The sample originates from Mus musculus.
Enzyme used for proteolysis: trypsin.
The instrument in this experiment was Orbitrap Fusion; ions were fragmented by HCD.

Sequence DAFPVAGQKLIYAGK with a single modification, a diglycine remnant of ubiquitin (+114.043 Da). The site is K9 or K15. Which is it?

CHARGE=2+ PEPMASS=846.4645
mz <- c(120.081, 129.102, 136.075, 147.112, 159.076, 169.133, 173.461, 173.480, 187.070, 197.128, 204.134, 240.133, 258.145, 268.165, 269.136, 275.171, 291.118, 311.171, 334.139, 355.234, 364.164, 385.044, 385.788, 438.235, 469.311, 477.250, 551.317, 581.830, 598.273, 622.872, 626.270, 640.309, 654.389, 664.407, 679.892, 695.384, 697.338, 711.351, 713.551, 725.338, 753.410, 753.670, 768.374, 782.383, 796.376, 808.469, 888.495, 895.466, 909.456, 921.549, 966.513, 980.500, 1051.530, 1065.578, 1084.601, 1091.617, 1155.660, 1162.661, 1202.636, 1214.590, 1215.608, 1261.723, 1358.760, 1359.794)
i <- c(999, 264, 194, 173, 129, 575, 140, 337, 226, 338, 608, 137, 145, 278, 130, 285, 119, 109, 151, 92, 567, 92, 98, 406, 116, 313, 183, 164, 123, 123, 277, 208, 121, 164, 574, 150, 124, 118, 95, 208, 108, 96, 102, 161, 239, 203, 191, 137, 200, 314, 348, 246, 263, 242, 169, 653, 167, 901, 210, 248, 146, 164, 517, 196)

Compatible with y2 at 204.134, y3 at 275.171 and y4 at 438.235: K9. Not compatible: K15. K9 carries the modification: DAFPVAGQK(gg)LIYAGK.

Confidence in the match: 0.90
Explained peaks:
120.08,imm(F)
129.10,y1-H2O
136.08,imm(Y)
147.11,y1
159.08,a2
169.13,internal-PV-CO
187.07,b2
197.13,internal-PV
204.13,y2
258.15,y3-NH3
268.17,internal-PVA
275.17,y3
334.14,b3
438.24,y4
469.31,internal-K(gg)LI
551.32,y5
581.83,y10++
640.31,b7-H2O
664.41,y6
679.89,y12++
695.38,internal-PVAGQK(gg)
768.37,b8-H2O
1091.62,y9
1162.66,y10
1261.72,y11
1358.76,y12